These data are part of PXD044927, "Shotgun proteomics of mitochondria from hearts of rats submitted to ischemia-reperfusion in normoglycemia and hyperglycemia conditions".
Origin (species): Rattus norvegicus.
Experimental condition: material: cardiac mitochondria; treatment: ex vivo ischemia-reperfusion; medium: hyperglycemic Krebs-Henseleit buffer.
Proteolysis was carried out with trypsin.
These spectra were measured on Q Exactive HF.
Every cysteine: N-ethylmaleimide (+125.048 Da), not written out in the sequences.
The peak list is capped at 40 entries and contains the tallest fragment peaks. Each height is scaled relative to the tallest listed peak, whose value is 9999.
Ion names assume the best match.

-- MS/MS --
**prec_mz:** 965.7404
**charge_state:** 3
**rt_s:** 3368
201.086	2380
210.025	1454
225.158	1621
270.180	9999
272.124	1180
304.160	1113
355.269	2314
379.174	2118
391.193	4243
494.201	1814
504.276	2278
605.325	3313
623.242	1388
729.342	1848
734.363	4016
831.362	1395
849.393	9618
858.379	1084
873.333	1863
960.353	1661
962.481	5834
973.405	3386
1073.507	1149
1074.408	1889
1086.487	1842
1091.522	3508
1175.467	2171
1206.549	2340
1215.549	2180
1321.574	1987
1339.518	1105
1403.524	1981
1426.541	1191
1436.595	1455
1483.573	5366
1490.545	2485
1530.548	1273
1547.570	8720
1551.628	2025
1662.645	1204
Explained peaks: y2 304.160 | y3 391.193 | y4 504.276 | y5 605.325 | y6 734.363 | y7 849.393 | y8 962.481 | y9 1091.522 | y10 1206.549 | y11 1321.574 | y12 1436.595 | y13 1551.628 | b2 201.086 | b3 272.124 | b7 729.342 | b8 858.379 | b9 973.405 | b10 1086.487 | b11 1215.549 | y9-H2O 1073.507 | y14-H2O 1662.645 | y20-NH3 2+ 1175.467
Best hit: AEAEKAEEDLEEDDDDELDETLSER
Estimated confidence: 0.99
PTMs: none
Molecular formula: C115H179N29O58
Backbone bonds with an ion: 19 of 24
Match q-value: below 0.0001
Source protein: Mitochondrial import receptor subunit TOM22 homolog (Tomm22, Q75Q41)
Protein positions: 23-47
Taxon: Rattus norvegicus
Likely co-fragmented peptide: VGLIGSCTNSSYEDM[+15.9949]GR/2 at m/z 965.42, with b3 270.180 | y3 379.174 | y4 494.201 | y5 623.242 | y7 873.333 | y9 1074.408 | y11 1403.524 | y12 1490.545 | y13 1547.570